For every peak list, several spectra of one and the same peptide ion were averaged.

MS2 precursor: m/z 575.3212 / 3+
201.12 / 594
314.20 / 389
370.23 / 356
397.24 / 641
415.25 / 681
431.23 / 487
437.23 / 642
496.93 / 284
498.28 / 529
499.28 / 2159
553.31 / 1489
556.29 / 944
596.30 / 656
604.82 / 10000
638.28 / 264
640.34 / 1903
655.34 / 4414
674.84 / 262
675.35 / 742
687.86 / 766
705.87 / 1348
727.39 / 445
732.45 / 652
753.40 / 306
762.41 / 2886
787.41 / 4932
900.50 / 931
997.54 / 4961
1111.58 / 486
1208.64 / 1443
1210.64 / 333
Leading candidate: SIITTPNPIFSHLAGR
Reliability: confident, 99%
Other possibilities: none
Monoisotopic mass: 1722.9417 Da
Backbone bonds with an ion: 10 of 15
Stretches of unproven order: S1-I2, H12-R16
Assignments:
201.12 / 594 <b(2)+>
314.20 / 389 <b(3)+>
370.23 / 356 <?>
397.24 / 641 <b(4)-H2O+>
415.25 / 681 <b(4)+>
431.23 / 487 <?>
437.23 / 642 <?>
496.93 / 284 <?>
498.28 / 529 <b(5)-H2O+>
499.28 / 2159 <y(9)++>
553.31 / 1489 <y(5)+>
556.29 / 944 <y(10)++>
596.30 / 656 <y(11)-NH3++>
604.82 / 10000 <y(11)++>
638.28 / 264 <?>
640.34 / 1903 <y(6)+>
655.34 / 4414 <y(12)++>
674.84 / 262 <?>
675.35 / 742 <?>
687.86 / 766 <?>
705.87 / 1348 <y(13)++>
727.39 / 445 <b(7)+>
732.45 / 652 <?>
753.40 / 306 <y(14)-H2O++>
762.41 / 2886 <y(14)++>
787.41 / 4932 <y(7)+>
900.50 / 931 <y(8)+>
997.54 / 4961 <y(9)+>
1111.58 / 486 <y(10)+>
1208.64 / 1443 <y(11)+>
1210.64 / 333 <?>

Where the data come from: The sample was obtained from Zea mays. Precursor fragmentation: CID.